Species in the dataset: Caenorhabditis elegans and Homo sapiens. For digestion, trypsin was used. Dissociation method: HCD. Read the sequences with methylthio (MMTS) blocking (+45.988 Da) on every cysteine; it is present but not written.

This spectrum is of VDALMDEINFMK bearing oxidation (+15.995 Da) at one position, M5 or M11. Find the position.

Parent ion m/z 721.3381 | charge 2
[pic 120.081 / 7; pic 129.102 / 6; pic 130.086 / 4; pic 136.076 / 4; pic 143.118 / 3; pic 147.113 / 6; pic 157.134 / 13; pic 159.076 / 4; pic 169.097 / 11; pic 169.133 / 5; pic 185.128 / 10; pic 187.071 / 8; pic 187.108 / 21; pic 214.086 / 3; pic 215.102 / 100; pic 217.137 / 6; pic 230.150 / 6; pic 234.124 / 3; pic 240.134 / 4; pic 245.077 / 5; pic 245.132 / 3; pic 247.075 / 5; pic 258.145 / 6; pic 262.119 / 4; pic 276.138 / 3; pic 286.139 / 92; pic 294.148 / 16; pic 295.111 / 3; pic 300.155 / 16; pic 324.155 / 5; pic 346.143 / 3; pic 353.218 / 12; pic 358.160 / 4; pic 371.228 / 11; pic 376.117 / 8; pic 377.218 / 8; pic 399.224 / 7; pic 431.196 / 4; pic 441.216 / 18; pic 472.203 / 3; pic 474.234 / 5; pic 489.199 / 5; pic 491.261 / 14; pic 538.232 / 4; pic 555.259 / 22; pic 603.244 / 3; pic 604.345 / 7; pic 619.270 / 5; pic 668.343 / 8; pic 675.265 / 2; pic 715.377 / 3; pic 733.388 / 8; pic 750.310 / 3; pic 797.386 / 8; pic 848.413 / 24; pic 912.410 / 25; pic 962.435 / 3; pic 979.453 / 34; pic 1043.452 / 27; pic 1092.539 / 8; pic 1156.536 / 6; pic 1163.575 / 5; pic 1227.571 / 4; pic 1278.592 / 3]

The site is M11, and the peptide is written VDALMDEINFM[Oxidation]K. Evidence: y3 at 441.216, y4 at 555.259 and y7 at 912.410. Fits M11. Does not fit M5.

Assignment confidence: firm, 99%
Explained peaks: y1 at 147.11; y2 at 294.15; y3 at 441.22; y4 at 555.26; y5 at 668.34; y6 at 797.39; y7 at 912.41; y8 at 1043.45; y9 at 1156.54; y10 at 1227.57; b2 at 215.10; b3 at 286.14; b4 at 399.22; y1-H2O at 129.10; y1-NH3 at 130.09; y2-CH4SO at 230.15; y2-H2O at 276.14; y3-CH4SO at 377.22; y4-CH4SO at 491.26; y4-NH3 at 538.23; y5-CH4SO at 604.35; y6-CH4SO at 733.39; y7-CH4SO at 848.41; y8-CH4SO at 979.45; y9-CH4SO at 1092.54; y10-CH4SO at 1163.58; a2 at 187.11; a3 at 258.15; a4 at 371.23; int(AL-CO) at 157.13; int(DA-CO) at 159.08; int(AL) at 185.13; int(DA) at 187.07; int(LM-CO) at 217.14; int(NF-CO) at 234.12; int(DE) at 245.08; int(LM) at 245.13; int(MD) at 247.08; int(NF) at 262.12; int(FM[Oxidation]) at 295.11; int(DAL) at 300.16; int(DEI) at 358.16; int(MDE) at 376.12; int(DALM) at 431.20; int(DEIN) at 472.20; int(LMDE) at 489.20; Imm-F at 120.08